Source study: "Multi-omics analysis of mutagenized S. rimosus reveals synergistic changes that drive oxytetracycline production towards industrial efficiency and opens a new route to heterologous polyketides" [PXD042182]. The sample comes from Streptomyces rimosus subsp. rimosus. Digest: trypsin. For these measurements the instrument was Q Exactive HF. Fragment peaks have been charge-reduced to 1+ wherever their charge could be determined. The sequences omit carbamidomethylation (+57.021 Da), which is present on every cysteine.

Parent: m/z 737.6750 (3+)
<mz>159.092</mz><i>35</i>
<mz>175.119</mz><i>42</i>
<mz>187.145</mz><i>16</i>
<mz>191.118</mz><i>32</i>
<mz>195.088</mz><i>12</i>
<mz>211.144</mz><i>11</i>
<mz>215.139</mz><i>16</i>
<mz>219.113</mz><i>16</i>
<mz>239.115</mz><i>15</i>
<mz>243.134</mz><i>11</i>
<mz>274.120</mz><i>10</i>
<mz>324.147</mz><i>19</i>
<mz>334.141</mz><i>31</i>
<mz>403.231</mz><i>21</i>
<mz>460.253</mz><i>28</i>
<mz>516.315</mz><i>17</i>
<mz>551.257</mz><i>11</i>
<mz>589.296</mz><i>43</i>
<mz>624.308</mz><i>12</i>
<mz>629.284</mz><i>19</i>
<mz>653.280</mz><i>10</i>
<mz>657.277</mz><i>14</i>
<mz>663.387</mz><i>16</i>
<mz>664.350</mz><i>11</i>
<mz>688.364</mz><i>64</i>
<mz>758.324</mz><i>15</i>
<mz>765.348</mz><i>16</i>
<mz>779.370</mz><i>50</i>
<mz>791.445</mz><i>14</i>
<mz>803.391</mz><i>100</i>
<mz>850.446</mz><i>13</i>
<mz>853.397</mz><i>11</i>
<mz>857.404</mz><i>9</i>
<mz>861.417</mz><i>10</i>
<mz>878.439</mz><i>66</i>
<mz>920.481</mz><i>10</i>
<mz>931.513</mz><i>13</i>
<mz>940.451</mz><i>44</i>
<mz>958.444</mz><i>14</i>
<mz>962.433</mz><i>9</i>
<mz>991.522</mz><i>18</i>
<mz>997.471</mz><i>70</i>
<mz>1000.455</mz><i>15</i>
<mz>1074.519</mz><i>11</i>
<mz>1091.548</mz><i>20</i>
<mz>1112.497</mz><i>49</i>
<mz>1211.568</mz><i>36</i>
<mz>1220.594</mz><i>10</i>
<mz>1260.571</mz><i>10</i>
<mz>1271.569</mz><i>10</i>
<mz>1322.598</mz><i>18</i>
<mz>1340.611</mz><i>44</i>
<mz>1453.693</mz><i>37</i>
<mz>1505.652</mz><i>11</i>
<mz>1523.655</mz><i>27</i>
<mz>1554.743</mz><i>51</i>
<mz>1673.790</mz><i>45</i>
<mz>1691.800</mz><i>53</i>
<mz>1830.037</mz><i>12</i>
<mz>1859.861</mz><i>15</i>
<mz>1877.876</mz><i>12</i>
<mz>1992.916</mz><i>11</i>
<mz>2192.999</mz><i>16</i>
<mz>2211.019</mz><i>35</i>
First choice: AFDWHTIEVDGHDVEAVDR (prob. 99%)
Chemical formula: C97H139N27O33; Error: +0.1 ppm; Explained intensity: 72%; Bonds covered: 15 of 18; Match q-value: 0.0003; Organism: Streptomyces rimosus; Precursor neutral mass: 2210.003 Da; Residues whose order the peaks leave open: A1-F2, A16-D18
Peaks accounted for:
* 803.391 = y7
* 997.471 = y9
* 688.364 = y6
* 1691.800 = y15
* 1554.743 = y14
* 1112.497 = y10
* 1673.790 = y15-H2O
* 1340.611 = y12
* 940.451 = y8
* 589.296 = y5
* 175.119 = y1
* 1453.693 = y13
* 1211.568 = y11
* 2211.019 = p
* 159.092 = imm(W)
* 191.118 = a2
* 334.141 = b3
* 460.253 = y4
* 1523.655 = b13
* 629.284 = a5
* 324.147 = int WH
* 1322.598 = y12-H2O
* 219.113 = b2
* 187.145 = int TI-CO
* 215.139 = int TI
* 1000.455 = b8
* 1859.861 = y16-H2O
* 239.115 = int HT
* 758.324 = b6
* 657.277 = b5
* 1877.876 = y16
* 195.088 = int GH
* 243.134 = int IE
* 1992.916 = y17
* 1505.652 = b13-H2O
* 853.397 = b7-H2O
* 1271.569 = b11